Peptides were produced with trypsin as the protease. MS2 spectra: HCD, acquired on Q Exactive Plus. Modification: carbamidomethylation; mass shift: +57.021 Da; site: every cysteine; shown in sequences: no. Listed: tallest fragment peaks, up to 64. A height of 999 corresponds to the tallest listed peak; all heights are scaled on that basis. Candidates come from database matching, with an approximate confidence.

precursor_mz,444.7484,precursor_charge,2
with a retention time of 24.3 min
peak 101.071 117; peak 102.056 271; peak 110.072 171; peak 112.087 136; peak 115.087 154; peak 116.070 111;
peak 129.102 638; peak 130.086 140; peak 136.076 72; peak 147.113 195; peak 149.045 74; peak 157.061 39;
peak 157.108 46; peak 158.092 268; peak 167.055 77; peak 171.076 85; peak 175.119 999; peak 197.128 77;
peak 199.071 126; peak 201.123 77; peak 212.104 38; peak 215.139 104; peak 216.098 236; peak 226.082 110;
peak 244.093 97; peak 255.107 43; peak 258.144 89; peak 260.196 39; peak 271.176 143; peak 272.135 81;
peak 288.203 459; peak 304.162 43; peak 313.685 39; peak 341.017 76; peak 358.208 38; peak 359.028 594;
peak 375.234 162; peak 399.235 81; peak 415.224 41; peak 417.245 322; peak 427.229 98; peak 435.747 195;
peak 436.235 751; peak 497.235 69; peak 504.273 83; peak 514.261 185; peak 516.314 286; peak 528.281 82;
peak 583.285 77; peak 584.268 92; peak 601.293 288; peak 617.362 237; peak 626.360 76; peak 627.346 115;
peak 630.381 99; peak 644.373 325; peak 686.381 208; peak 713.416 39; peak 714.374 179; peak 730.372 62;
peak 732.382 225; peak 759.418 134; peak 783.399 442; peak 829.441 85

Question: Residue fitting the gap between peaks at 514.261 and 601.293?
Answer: The difference is 87.032, which corresponds to serine (S), residue mass 87.032.

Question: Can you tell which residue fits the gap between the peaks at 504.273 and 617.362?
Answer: gap=113.089; residue=leucine or isoleucine (L/I); residue mass=113.084

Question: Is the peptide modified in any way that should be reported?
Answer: Negative.

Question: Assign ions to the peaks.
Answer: imm. E 102.056, imm. R-NH3 112.087, y(1)-H2O 157.108, y(1)-NH3 158.092, y(1) 175.119, internal-SL 201.123, b(2)-NH3 255.107, y(2)-NH3 271.176, b(2) 272.135, y(2) 288.203, y(3)-NH3 358.208, y(3) 375.234, precursor-H2O(2+) 435.747, precursor-NH3(2+) 436.235, b(4)-NH3 497.235, y(4) 504.273, b(4) 514.261, b(5)-H2O 583.285, b(5)-NH3 584.268, b(5) 601.293, y(5) 617.362, a(6) 686.381, b(6) 714.374, y(6) 732.382

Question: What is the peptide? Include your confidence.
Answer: RDLESLR
ID confidence: confident, 99%

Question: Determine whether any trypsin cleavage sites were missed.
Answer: 1, on the C-terminal side of R1.

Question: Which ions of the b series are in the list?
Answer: b2, b4, b5 and b6.

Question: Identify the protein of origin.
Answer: Thioredoxin domain-containing protein 5 (TXNDC5, Q8NBS9), residues 281 to 287.